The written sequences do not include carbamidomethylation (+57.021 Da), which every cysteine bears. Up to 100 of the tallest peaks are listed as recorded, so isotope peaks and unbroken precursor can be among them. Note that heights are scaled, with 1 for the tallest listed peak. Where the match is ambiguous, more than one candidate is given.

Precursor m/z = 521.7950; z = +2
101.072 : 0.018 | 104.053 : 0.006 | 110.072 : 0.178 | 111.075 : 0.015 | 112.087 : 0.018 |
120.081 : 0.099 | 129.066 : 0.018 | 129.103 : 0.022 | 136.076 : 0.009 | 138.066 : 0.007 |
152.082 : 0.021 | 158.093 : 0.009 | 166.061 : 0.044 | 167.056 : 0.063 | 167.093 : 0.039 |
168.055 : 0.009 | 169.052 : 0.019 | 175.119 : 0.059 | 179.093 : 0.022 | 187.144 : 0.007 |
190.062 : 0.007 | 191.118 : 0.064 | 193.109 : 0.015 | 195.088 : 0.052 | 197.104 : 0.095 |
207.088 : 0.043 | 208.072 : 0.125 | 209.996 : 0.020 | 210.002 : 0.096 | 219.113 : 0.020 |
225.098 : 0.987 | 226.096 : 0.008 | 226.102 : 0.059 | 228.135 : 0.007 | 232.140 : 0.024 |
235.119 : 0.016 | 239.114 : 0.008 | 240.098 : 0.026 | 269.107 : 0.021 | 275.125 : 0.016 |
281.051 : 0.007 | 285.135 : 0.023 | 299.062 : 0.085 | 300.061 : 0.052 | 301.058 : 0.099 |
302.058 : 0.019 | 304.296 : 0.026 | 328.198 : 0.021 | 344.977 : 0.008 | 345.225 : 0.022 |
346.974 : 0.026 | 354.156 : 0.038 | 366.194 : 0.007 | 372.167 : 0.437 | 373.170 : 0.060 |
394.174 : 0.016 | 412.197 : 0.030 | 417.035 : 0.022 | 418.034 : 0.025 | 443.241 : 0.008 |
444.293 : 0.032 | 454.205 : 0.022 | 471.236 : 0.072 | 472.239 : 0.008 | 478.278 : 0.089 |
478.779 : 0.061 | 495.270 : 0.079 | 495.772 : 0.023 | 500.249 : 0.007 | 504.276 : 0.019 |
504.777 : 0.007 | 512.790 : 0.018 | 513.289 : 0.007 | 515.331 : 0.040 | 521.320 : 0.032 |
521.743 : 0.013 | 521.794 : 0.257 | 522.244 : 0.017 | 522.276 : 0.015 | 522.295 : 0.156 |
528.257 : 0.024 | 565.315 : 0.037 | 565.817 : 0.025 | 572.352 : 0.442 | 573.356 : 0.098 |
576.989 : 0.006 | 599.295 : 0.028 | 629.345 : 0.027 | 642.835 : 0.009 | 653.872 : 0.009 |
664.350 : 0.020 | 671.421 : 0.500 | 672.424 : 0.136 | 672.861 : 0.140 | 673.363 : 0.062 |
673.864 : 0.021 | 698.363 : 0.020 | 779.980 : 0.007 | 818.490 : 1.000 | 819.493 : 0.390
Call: SHFVGAVIGR (99%)
Formula: C47H75N15O12; Precursor error: +3.3 ppm; Matched intensity: 76%; Source protein: Probable ATP-dependent RNA helicase DDX43 (DDX43, Q9NXZ2); Observed mass: 1041.575 Da; Order not fixed by the main ion series: none
Ions assigned: 101.072 -> int GA-CO, 110.072 -> imm. H, 111.075 -> imm. H 13C, 112.087 -> imm. R-NH3, 120.081 -> imm. F, 129.066 -> int GA, 158.093 -> y1-NH3, 175.119 -> y1, 197.104 -> a2, 207.088 -> b2-H2O, 225.098 -> b2, 226.102 -> b2 13C, 228.135 -> int VGA, 232.140 -> y2, 285.135 -> int HF, 328.198 -> y3-NH3, 345.225 -> y3, 354.156 -> b3-H2O, 372.167 -> b3, 373.170 -> b3 13C, 443.241 -> a4, 444.293 -> y4, 471.236 -> b4, 472.239 -> b4 13C, 478.278 -> y9^2+, 478.779 -> y9^2+ 13C, 512.790 -> prec-H2O^2+, 513.289 -> prec-H2O^2+ 13C, 515.331 -> y5, 521.794 -> prec^2+, 522.295 -> prec^2+ 13C, 528.257 -> b5, 572.352 -> y6, 573.356 -> y6 13C, 599.295 -> b6, 671.421 -> y7, 672.424 -> y7 13C, 698.363 -> b7, 818.490 -> y8, 819.493 -> y8 13C

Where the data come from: This sample is of Homo sapiens origin. Deep site-specific mapping of SUMO2/3 acceptor lysines in human U2OS cells using a lysine-deficient (K0) SUMO enrichment strategy, with analysis of co-modification by phosphorylation and other PTMs. Replicate preparations in several series were analysed both unfractionated and as peptide fractions. Conditions of this sample: strain: U2OS; material: cells; method: Q Exactive HF; fraction: F6. Protease: trypsin. The fragments were produced by HCD.